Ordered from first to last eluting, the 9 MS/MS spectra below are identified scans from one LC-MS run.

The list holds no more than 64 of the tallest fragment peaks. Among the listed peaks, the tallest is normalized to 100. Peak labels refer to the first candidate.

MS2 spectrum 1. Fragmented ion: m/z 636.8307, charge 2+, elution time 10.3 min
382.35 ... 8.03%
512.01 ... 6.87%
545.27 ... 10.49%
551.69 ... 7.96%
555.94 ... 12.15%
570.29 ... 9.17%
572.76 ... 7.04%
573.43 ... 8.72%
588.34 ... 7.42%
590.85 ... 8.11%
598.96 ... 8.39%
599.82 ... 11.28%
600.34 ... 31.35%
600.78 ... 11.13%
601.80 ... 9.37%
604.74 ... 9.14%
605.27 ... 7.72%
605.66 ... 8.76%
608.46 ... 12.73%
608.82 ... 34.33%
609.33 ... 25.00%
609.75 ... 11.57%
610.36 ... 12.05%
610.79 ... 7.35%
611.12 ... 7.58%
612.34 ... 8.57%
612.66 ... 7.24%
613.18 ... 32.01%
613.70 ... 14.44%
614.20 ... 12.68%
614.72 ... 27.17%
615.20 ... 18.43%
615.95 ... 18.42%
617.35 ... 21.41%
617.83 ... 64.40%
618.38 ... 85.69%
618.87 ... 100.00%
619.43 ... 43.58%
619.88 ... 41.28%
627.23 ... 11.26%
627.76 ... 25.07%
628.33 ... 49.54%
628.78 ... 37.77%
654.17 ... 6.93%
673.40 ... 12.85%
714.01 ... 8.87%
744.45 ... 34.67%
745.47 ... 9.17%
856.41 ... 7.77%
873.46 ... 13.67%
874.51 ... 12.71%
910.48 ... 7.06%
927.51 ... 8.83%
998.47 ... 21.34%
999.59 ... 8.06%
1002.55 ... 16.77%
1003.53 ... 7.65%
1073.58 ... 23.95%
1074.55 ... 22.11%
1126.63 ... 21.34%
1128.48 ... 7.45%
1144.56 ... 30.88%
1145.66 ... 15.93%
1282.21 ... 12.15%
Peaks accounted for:
mz,ion
545.27,y5
673.40,y6 +Q
744.45,y7 +A
873.46,y8 +E
1002.55,y9 +E
1073.58,y10 +A
1144.56,y11 +A
572.76,y11^2
600.34,b6
927.51,b9 +QQA
998.47,b10 +A
1126.63,b11 +Q
382.35,b4-18
910.48,b9-17
628.33,prec-18^2
628.78,prec-17^2
745.47,y7 M+1
999.59,b10 M+1
1003.53,y9 M+1
1145.66,y11 M+1
Top candidate: KAAEEAQQAAQK, very high
Chemical formula: C52H89N17O20
Calculated monoisotopic mass: 1271.6470 Da
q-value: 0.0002
Species: Bifidobacterium longum
Observed mass: 1271.647 Da

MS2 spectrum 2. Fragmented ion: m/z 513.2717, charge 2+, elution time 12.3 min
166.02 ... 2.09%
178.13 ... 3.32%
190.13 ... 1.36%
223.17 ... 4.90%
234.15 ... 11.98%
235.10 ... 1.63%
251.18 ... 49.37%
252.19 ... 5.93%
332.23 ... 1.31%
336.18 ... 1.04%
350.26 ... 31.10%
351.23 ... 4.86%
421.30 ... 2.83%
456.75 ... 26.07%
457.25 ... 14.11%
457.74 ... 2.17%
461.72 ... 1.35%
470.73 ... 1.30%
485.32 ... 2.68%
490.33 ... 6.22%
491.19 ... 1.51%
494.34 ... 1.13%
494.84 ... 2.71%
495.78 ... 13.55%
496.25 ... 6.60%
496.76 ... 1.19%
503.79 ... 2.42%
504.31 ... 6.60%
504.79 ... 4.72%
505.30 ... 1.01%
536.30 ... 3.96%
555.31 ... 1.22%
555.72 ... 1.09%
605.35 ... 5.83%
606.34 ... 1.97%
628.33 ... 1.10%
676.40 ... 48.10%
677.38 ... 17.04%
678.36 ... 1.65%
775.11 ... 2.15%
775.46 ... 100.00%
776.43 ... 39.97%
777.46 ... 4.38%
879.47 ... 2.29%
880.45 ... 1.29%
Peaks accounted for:
mz,ion
490.33,y5
605.35,y6 +D
676.40,y7 +A
775.46,y8 +V
456.75,y9^2 +H
251.18,b2 +LH
350.26,b3 +V
421.30,b4 +A
536.30,b5 +D
879.47,b9
234.15,b2-17
223.17,a2
504.31,prec-18^2
351.23,b3 M+1
491.19,y5 M+1
606.34,y6 M+1
677.38,y7 M+1
776.43,y8 M+1
880.45,b9 M+1
Top candidate: LHVADNTGAK, very high
Chemical formula: C43H72N14O15
Calculated monoisotopic mass: 1024.5302 Da
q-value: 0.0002
Species: Bifidobacterium longum
Observed mass: 1024.529 Da

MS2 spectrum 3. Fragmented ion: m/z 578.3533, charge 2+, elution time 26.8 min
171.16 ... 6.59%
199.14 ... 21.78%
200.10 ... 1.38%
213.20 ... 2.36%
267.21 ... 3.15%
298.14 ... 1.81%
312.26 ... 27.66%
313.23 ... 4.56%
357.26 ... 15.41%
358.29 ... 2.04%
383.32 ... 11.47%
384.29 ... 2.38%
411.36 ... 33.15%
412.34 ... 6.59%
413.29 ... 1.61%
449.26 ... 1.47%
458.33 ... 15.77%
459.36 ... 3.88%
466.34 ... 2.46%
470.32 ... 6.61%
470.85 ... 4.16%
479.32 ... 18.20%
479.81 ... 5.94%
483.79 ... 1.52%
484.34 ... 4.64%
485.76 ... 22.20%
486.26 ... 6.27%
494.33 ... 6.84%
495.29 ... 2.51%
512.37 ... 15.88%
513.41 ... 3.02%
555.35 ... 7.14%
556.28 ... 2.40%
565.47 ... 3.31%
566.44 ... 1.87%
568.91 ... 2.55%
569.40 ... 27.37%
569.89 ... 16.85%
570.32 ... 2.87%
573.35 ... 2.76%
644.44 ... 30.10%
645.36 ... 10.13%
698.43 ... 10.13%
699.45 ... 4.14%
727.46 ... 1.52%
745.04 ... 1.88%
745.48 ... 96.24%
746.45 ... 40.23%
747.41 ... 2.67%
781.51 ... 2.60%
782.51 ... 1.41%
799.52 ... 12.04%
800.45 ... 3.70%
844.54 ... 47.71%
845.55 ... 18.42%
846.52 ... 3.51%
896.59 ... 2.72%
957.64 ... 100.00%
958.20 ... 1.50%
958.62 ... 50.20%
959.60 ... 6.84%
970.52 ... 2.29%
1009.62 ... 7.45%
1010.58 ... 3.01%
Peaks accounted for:
mz,ion
357.26,y3 +PLK
458.33,y4 +T
573.35,y5 +D
644.44,y6 +A
745.48,y7 +T
844.54,y8 +V
957.64,y9 +L
479.32,y9^2
199.14,b2 +VV
312.26,b3 +L
411.36,b4 +V
512.37,b5 +T
698.43,b7 +AD
799.52,b8 +T
896.59,b9 +P
1009.62,b10 +L
555.35,y5-18
727.46,y7-18
494.33,b5-18
565.47,b6-18
781.51,b8-18
171.16,a2
383.32,a4
484.34,a5
569.40,prec-18^2
358.29,y3 M+1
412.34,b4 M+1
459.36,y4 M+1
495.29,b5-18 M+1
513.41,b5 M+1
645.36,y6 M+1
699.45,b7 M+1
746.45,y7 M+1
800.45,b8 M+1
845.55,y8 M+1
1010.58,b10 M+1
Top candidate: VVLVTADTPLK, very high
Chemical formula: C53H94N12O16
Calculated monoisotopic mass: 1154.6911 Da
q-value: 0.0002
Species: Bifidobacterium longum
Observed mass: 1154.692 Da

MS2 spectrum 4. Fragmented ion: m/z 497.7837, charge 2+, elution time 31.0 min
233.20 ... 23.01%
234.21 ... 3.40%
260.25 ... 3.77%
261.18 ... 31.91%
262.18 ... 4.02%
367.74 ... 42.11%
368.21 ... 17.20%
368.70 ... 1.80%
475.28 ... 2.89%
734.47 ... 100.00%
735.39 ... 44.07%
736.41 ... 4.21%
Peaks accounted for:
mz,ion
260.25,y2 +IK
734.47,y6
367.74,y6^2
261.18,b2 +FL
233.20,a2
Top candidate: FLPYVDIK, high
Chemical formula: C50H75N9O12
Calculated monoisotopic mass: 993.5535 Da
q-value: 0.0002
Species: Bifidobacterium longum
Observed mass: 993.553 Da

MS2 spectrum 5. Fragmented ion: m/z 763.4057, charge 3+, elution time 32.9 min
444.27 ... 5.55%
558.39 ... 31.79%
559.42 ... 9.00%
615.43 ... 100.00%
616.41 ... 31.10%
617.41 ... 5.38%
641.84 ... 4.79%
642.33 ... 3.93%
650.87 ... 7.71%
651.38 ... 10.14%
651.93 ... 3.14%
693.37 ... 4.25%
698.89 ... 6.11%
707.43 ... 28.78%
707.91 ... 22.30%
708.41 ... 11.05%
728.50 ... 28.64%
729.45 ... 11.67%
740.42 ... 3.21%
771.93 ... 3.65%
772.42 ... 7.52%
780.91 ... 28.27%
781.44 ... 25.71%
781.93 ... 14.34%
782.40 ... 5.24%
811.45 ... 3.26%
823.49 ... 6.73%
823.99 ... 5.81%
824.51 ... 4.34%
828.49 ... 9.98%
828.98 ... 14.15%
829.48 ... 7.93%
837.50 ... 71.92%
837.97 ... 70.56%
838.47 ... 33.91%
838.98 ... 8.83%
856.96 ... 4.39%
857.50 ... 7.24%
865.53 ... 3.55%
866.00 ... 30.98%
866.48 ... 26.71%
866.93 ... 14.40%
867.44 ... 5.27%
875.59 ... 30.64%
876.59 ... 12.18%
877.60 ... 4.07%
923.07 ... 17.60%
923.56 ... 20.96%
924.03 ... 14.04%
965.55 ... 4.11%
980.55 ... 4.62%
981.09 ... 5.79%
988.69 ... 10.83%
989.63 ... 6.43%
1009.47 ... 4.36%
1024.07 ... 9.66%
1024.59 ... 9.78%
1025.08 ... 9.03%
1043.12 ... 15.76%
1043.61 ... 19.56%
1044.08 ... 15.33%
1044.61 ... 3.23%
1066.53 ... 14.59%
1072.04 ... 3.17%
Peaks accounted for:
mz,ion
558.39,y6
615.43,y7 +G
728.50,y8 +L
875.59,y9 +F
988.69,y10 +L
923.07,y18^2
980.55,y19^2 +D
1024.07,y20^2 +S
811.45,b8
1009.47,b10 +PT
1066.53,b11 +G
650.87,b13^2 +SF
707.43,b14^2 +L
780.91,b15^2 +F
837.50,b16^2 +L
866.00,b17^2 +G
1043.12,b21^2
828.49,b16-18^2
559.42,y6 M+1
616.41,y7 M+1
729.45,y8 M+1
876.59,y9 M+1
989.63,y10 M+1
Top candidate: AGISDPNRPTGSFLFLGPTGVGK, very high
Chemical formula: C103H162N28O31
Calculated monoisotopic mass: 2287.1961 Da
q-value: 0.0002
Species: Bifidobacterium longum
Observed mass: 2287.195 Da

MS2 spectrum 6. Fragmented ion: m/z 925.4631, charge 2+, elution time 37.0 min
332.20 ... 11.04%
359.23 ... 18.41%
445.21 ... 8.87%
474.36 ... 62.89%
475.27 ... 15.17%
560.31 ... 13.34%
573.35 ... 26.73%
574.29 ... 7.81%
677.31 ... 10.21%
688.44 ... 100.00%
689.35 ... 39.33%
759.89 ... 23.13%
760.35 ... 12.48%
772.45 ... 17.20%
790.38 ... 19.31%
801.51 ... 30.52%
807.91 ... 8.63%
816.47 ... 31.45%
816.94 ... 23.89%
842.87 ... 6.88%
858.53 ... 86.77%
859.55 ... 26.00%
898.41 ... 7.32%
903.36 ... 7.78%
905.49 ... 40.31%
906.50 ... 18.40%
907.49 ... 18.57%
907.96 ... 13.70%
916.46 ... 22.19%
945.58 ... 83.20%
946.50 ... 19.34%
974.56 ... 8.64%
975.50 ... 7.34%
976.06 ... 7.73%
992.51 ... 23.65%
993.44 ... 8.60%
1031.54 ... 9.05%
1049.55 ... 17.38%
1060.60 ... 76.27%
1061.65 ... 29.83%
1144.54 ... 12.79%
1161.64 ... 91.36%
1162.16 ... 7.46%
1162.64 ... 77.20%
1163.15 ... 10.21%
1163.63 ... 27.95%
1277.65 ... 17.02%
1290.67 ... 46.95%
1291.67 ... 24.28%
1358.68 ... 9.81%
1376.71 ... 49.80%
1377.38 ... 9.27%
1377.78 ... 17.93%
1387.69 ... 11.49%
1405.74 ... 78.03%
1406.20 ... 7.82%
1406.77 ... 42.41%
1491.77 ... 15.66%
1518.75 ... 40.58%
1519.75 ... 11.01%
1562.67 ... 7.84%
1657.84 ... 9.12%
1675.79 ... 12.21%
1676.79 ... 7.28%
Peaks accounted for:
mz,ion
359.23,y3 +ALR
474.36,y4 +D
573.35,y5 +V
688.44,y6 +D
801.51,y7 +L
858.53,y8 +G
945.58,y9 +S
1060.60,y10 +D
1161.64,y11 +T
1290.67,y12 +E
1405.74,y13 +D
1518.75,y14 +L
759.89,y14^2
816.47,y15^2 +I
332.20,b3 +FAI
445.21,b4 +L
560.31,b5 +D
790.38,b7 +ET
905.49,b8 +D
992.51,b9 +S
1049.55,b10 +G
1277.65,b12 +LD
1376.71,b13 +V
1491.77,b14 +D
1562.67,b15 +A
1675.79,b16 +L
1387.69,y13-18
842.87,y16-18^2
772.45,b7-18
974.56,b9-18
1031.54,b10-18
1358.68,b13-18
1657.84,b16-18
1144.54,b11-18 or y11-17
916.46,prec-18^2
475.27,y4 M+1
574.29,y5 M+1
859.55,y8 M+1
906.50,b8 M+1
946.50,y9 M+1
993.44,b9 M+1
1061.65,y10 M+1
1291.67,y12 M+1
1519.75,y14 M+1
1676.79,b16 M+1
Top candidate: FAILDETDSGLDVDALR, very high
Chemical formula: C80H128N20O30
Calculated monoisotopic mass: 1848.9105 Da
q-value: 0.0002
Species: Bifidobacterium longum
Observed mass: 1848.912 Da

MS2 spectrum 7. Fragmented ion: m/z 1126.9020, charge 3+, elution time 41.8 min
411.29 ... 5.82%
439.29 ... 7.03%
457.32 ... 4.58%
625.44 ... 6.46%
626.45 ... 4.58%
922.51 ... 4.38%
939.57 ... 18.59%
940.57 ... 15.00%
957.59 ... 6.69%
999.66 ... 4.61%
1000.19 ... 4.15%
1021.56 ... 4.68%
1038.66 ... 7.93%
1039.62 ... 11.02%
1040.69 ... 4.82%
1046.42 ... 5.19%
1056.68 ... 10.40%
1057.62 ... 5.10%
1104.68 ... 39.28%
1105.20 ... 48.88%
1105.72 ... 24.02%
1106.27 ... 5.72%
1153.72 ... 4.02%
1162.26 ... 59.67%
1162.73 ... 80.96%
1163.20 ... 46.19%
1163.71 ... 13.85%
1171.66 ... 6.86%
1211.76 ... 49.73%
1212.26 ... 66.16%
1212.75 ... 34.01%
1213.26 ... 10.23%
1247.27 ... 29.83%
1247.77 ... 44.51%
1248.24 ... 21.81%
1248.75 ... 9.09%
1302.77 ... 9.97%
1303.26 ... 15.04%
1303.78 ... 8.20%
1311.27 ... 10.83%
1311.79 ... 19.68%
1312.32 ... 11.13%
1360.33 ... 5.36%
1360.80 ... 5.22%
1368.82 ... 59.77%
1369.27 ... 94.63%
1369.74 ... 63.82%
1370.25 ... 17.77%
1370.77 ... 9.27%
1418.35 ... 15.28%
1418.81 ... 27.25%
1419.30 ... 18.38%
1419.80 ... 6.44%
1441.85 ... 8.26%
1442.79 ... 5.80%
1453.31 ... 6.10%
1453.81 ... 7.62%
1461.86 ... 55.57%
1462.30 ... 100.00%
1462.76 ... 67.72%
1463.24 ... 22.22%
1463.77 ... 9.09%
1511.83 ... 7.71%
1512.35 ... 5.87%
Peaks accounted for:
mz,ion
1441.85,y13
999.66,y18^2
1104.68,y20^2 +PI
1162.26,y21^2 +D
1211.76,y22^2 +V
1247.27,y23^2 +A
1311.27,y24^2 +Q
1368.82,y25^2 +D
1418.35,y26^2 +V
1461.86,y27^2 +S
457.32,b4
957.59,b9
1171.66,b11 +VD
1453.81,b26^2
439.29,b4-18
625.44,b6-18
1442.79,y13 M+1
Top candidate: ENNVSVDQAVDPINELTVAYHQLINETGPAK, high
Chemical formula: C146H232N40O52
Calculated monoisotopic mass: 3377.6739 Da
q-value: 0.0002
Species: Bifidobacterium longum
Observed mass: 3377.684 Da

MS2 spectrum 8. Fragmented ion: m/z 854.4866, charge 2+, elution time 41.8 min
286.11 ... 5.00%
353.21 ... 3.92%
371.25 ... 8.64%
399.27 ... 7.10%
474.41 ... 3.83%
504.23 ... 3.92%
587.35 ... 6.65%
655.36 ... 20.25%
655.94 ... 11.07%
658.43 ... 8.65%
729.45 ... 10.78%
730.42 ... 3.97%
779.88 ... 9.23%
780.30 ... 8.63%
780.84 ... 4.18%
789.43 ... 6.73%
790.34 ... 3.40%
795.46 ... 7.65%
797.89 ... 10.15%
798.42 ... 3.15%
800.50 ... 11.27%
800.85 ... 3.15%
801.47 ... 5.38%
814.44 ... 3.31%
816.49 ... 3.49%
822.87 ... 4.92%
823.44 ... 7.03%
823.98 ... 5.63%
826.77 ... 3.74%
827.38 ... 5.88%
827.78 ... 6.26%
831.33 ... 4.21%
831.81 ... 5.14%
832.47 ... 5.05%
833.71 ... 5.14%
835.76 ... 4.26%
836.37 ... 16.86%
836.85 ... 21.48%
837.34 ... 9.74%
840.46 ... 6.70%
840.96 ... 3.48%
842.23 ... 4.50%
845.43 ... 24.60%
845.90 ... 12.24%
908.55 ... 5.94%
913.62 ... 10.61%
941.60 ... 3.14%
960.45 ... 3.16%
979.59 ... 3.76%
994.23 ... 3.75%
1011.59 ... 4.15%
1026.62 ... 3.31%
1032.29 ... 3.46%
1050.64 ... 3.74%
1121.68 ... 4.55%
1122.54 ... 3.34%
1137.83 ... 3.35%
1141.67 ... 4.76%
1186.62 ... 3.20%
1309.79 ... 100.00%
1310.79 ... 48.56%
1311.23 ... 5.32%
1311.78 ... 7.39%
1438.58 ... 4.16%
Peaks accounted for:
mz,ion
474.41,y4
587.35,y5 +L
658.43,y6 +A
729.45,y7 +A
800.50,y8 +A
913.62,y9 +L
1026.62,y10 +I
1141.67,y11 +D
1309.79,y13 +PA
655.36,y13^2
797.89,y16^2 +DGI
286.11,b3 +LDG
399.27,b4 +I
795.46,b8
908.55,b9 +L
979.59,b10 +A
1050.64,b11 +A
1121.68,b12 +A
371.25,a4
845.43,prec-18^2
730.42,y7 M+1
1122.54,b12 M+1
1310.79,y13 M+1
Top candidate: LDGIPADILAAALQQAK, very high
Chemical formula: C76H130N20O24
Calculated monoisotopic mass: 1706.9567 Da
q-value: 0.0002
Species: Bifidobacterium longum
Observed mass: 1706.959 Da

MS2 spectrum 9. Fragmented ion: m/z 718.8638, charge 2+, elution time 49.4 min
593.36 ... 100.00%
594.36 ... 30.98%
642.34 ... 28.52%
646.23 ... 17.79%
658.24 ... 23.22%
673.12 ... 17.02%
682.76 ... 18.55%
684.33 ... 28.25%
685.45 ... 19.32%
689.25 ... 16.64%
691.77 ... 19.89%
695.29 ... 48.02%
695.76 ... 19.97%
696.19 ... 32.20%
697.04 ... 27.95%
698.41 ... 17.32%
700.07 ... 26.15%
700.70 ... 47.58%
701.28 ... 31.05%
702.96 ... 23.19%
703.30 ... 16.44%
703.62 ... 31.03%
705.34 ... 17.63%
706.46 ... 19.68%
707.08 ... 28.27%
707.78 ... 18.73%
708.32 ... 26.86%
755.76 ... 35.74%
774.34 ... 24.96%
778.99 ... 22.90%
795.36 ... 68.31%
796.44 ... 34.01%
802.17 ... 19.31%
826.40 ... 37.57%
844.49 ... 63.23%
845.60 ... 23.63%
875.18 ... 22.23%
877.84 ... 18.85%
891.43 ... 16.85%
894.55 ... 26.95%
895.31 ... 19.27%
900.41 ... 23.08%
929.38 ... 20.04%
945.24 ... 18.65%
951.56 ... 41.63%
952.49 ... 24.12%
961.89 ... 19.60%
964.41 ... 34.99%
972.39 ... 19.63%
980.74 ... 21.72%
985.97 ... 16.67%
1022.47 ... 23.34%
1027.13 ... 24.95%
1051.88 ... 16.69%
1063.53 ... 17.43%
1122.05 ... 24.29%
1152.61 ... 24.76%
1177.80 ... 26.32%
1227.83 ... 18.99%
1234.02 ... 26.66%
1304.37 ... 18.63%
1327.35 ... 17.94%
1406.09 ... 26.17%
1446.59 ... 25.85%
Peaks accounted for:
mz,ion
593.36,y4
795.36,y6 +AM
894.55,y7 +V
951.56,y8 +G
1022.47,y9 +A
642.34,b7
844.49,b9 +AM
706.46,y5-18
594.36,y4 M+1
796.44,y6 M+1
845.60,b9 M+1
952.49,y8 M+1
Top candidate: VSVEAGVAMPWYK, high
Chemical formula: C67H101N15O18S
Calculated monoisotopic mass: 1435.7170 Da
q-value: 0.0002
Species: Bifidobacterium longum
Observed mass: 1435.713 Da

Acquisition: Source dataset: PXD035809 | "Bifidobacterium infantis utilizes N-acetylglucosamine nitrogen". Species listed for the study: Bifidobacterium longum subsp. infantis and Bifidobacterium longum subsp. infantis ATCC 15697 = JCM 1222 = DSM 20088. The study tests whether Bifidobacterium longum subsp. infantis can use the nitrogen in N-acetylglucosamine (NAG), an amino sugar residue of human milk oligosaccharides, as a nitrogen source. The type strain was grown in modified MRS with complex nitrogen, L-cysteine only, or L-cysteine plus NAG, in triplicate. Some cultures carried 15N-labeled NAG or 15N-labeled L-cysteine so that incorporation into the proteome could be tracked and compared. Mid-exponential cell pellets, PBS-washed, lysed in SDS and sonicated; S-Trap reduction, alkylation and trypsin digestion; ZipTip C18 cleanup; Easy-nLC 1000 nanoLC on Orbitrap Fusion, label-free, PEAKS search with 15N as a variable modification. Sample conditions: strain: ATCC 15697 (UMA 272); material: cells; medium: modified MRS with L-cysteine 0.03% only; time: mid-exponential phase. Digestion protease: trypsin. The instrument in this experiment was Orbitrap Fusion. MS2 resolution: low (0.5 m/z tolerance).